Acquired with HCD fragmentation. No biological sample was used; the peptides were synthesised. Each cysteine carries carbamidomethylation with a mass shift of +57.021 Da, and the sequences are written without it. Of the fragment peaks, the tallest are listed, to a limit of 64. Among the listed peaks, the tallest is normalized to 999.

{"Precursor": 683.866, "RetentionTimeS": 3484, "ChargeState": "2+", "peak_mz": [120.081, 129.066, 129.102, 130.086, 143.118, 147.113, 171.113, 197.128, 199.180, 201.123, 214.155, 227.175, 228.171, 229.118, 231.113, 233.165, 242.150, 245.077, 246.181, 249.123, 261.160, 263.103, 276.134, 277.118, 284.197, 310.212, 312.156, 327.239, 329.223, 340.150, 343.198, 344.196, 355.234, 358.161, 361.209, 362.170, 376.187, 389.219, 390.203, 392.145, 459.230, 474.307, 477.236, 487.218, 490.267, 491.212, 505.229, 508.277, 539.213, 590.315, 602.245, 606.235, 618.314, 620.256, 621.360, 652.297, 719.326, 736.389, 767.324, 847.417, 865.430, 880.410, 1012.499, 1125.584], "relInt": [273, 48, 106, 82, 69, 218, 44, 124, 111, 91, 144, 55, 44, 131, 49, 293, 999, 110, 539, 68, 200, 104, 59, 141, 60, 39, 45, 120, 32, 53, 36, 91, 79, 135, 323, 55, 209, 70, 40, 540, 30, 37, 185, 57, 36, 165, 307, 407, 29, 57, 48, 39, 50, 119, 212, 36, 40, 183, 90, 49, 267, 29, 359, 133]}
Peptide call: AGILFEDIFDVK
Certainty: 99%
Bond coverage: 10 of 11; Precursor neutral mass: 1365.717 Da
Marked peaks: F immonium at 120.081 | b2 at 129.066 | y1-18 at 129.102 | y1-17 at 130.086 | GI-28 internal at 143.118 | y1 at 147.113 | GI internal at 171.113 | IL-28 internal at 199.180 | DI-28 internal at 201.123 | a3 at 214.155 | IL internal at 227.175 | y2-18 at 228.171 | DI internal at 229.118 | LF-28 internal at 233.165 | b3 at 242.150 | ED internal at 245.077 | y2 at 246.181 | FE-28 internal at 249.123 | LF internal at 261.160 | FD internal at 263.103 | FE internal at 277.118 | GIL internal at 284.197 | a4 at 327.239 | EDI-18 internal at 340.150 | y3-18 at 343.198 | b4 at 355.234 | EDI internal at 358.161 | y3 at 361.209 | FDV internal at 362.170 | DIF internal at 376.187 | LFE internal at 390.203 | FED internal at 392.145 | y4-18 at 490.267 | DIFD internal at 491.212 | LFED internal at 505.229 | y4 at 508.277 | y5 at 621.360 | y6 at 736.389 | y7-18 at 847.417 | y7 at 865.430 | y8 at 1012.499 | y9 at 1125.584